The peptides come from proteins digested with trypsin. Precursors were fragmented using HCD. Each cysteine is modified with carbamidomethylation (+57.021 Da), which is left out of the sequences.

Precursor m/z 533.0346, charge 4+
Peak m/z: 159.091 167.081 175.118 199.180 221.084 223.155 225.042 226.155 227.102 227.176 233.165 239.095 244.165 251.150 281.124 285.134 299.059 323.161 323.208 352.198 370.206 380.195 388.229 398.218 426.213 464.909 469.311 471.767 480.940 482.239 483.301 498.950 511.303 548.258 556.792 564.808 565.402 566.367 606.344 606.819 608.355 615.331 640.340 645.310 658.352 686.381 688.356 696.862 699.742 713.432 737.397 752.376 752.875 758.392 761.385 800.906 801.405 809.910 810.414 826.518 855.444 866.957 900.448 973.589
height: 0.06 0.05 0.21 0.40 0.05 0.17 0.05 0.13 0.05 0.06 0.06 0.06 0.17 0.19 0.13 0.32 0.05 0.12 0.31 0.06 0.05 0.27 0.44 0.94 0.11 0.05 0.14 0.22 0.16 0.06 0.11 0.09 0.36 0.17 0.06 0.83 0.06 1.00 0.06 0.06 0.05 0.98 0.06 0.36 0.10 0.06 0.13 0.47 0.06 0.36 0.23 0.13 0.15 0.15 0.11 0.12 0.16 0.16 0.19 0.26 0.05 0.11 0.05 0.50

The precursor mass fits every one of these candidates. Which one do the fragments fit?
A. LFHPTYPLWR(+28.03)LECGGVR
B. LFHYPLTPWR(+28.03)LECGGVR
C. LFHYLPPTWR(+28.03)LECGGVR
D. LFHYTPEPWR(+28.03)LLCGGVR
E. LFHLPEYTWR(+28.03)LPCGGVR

LFHLPEYTWR(+28.03)LPCGGVR, labeled E.

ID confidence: probable, 90%
Fragment assignments: 159.091 (imm. W); 175.118 (y1); 223.155 (int HL-CO); 227.102 (int PE); 233.165 (a2); 251.150 (int HL); 285.134 (int FH); 323.161 (y6^2); 388.229 (y4); 398.218 (b3); 464.909 (y11^3); 471.767 (y8^2); 511.303 (b4); 548.258 (y5); 564.808 (y9^2); 606.819 (y10-NH3^2); 608.355 (b5); 615.331 (y10^2); 645.310 (y6); 688.356 (y11-NH3^2); 696.862 (y11^2); 737.397 (b6); 752.376 (y12-H2O^2); 752.875 (y12-NH3^2); 758.392 (y7); 761.385 (y12^2); 800.906 (y13-H2O^2); 801.405 (y13-NH3^2); 809.910 (y13^2); 810.414 (y13^2 13C)